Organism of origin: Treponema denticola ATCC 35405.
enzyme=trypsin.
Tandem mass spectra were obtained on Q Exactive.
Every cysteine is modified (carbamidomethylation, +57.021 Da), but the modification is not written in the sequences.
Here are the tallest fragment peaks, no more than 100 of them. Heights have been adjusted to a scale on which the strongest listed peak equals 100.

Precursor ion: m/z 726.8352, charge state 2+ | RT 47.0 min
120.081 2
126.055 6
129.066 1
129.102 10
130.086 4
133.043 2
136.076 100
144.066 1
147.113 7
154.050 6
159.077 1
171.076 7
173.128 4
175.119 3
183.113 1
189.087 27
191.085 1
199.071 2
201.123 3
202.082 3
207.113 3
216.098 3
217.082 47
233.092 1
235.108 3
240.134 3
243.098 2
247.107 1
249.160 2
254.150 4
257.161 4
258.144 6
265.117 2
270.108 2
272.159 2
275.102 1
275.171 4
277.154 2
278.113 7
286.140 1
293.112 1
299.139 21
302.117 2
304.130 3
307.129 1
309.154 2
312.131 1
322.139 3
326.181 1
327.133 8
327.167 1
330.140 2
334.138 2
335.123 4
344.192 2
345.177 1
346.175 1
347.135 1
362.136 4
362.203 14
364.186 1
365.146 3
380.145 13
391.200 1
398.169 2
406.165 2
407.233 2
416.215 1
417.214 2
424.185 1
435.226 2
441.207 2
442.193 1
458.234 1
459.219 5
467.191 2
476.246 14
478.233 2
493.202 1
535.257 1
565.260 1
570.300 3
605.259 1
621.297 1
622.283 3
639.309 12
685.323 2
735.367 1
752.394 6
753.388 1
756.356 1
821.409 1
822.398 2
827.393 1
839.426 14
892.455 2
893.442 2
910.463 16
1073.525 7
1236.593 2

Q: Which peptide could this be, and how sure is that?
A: SEYYASLYNSQK 0.99

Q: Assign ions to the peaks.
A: 147.113 is y1; 275.171 is y2; 362.203 is y3; 476.246 is y4; 639.309 is y5; 752.394 is y6; 839.426 is y7; 910.463 is y8; 1073.525 is y9; 1236.593 is y10; 217.082 is b2; 380.145 is b3; 129.102 is y1-H2O; 130.086 is y1-NH3; 257.161 is y2-H2O; 258.144 is y2-NH3; 344.192 is y3-H2O; 345.177 is y3-NH3; 458.234 is y4-H2O; 459.219 is y4-NH3; 621.297 is y5-H2O; 622.283 is y5-NH3; 735.367 is y6-NH3; 821.409 is y7-H2O; 822.398 is y7-NH3; 892.455 is y8-H2O; 893.442 is y8-NH3; 199.071 is b2-H2O; 362.136 is b3-H2O; 189.087 is a2; 159.077 is int(AS); 173.128 is int(SL-CO); 183.113 is int(SL-H2O); 201.123 is int(SL); 202.082 is int(NS); 207.113 is int(YA-CO); 216.098 is int(SQ); 235.108 is int(YA); 249.160 is int(LY-CO); 254.150 is int(ASL-H2O); 265.117 is int(EY-CO); 272.159 is int(ASL); 275.102 is int(EY-H2O); 277.154 is int(LY); 278.113 is int(YN); 293.112 is int(EY); 299.139 is int(YY-CO); 304.130 is int(YAS-H2O); 312.131 is int(NSQ-H2O); 322.139 is int(YAS); 327.133 is int(YY); 330.140 is int(NSQ); 346.175 is int(SLY-H2O); 347.135 is int(YNS-H2O); 364.186 is int(SLY); 365.146 is int(YNS); 391.200 is int(LYN); 398.169 is int(YYA); 435.226 is int(YASL); 478.233 is int(SLYN); 493.202 is int(YNSQ); 136.076 is Y immonium